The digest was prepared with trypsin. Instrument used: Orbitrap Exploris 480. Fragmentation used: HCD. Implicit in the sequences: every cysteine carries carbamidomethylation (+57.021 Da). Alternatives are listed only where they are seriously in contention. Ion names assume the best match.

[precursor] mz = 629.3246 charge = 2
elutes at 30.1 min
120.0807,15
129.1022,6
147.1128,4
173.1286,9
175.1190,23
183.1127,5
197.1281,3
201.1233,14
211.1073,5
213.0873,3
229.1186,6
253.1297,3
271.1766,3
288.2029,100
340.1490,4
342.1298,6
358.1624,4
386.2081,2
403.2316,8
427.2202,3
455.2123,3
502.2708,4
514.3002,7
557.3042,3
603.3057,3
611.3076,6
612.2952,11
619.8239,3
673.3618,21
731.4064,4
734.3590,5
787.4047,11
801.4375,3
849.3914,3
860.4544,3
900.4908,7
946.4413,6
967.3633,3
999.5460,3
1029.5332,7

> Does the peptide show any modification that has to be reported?
Modifications to report: none.

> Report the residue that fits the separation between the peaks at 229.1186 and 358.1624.
The match is glutamate (E): gap 129.0438, residue mass 129.0426.

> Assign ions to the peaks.
- y1, 175.1190
- y6, 673.3618
- y7, 787.4047
- y8, 900.4908
- y9, 1029.5332
- b2, 229.1186
- b3, 358.1624
- b2-H2O, 211.1073
- b3-H2O, 340.1490
- a2, 201.1233

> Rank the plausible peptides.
{"EVELNPNSTVR": "99%"}

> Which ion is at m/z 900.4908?
m/z 900.4908 represents y8, namely the last 8 residues (LNPNSTVR), charge 1+.

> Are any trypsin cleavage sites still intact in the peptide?
Zero.